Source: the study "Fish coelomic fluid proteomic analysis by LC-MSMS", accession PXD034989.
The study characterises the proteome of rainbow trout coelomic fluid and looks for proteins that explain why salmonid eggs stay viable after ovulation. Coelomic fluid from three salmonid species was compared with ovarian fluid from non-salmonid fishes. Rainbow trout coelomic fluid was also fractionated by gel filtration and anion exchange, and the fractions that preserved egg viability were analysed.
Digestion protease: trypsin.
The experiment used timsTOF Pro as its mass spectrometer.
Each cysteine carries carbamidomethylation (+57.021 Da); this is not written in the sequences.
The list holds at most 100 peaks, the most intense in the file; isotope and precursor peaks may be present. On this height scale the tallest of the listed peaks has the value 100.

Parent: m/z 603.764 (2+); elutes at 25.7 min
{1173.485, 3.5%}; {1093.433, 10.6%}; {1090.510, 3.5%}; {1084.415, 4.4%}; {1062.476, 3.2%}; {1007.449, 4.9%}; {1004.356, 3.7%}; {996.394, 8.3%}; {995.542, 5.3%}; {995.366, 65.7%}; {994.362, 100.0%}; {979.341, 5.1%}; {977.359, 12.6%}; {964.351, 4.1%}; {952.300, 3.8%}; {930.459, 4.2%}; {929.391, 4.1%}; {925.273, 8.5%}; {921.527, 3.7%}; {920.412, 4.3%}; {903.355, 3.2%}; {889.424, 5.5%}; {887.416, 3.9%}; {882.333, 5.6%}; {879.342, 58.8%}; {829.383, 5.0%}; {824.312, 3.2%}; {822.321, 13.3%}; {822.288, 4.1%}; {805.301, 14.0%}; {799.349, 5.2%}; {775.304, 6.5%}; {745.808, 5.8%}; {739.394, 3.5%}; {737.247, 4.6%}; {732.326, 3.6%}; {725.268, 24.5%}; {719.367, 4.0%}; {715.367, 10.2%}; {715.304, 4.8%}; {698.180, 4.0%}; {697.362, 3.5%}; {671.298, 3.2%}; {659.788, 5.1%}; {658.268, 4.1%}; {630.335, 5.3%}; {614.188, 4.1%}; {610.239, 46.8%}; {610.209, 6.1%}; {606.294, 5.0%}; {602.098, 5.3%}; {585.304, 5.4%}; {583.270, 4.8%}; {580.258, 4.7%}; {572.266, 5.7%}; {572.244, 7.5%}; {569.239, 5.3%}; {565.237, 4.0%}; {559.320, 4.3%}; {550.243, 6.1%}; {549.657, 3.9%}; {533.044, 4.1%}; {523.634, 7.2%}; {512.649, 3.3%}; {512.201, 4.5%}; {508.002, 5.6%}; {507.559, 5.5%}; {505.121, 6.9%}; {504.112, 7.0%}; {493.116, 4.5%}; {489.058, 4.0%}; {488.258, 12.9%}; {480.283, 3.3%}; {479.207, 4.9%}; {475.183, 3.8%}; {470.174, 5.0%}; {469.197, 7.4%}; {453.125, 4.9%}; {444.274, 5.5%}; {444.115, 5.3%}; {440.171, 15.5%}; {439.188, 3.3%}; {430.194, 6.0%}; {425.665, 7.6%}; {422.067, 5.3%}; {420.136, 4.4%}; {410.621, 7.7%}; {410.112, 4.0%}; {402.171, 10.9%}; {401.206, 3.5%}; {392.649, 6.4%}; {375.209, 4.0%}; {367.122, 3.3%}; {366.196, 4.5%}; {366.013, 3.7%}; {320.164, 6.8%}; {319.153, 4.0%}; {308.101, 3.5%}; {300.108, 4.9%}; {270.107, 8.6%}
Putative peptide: LVDGPDMCSGR
Certainty: 0.99
Molecular formula: C47H79N15O18S2; Calculated mass: 1205.5169 Da; Order taken from the database: C8-R11
Peak annotations: 270.107 -> internal DGP, 440.171 -> y8++, 479.207 -> y4, 610.239 -> y5, 725.268 -> y6, 805.301 -> y7-NH3, 822.321 -> y7, 879.342 -> y8, 994.362 -> y9, 995.366 -> y9 13C, 1093.433 -> y10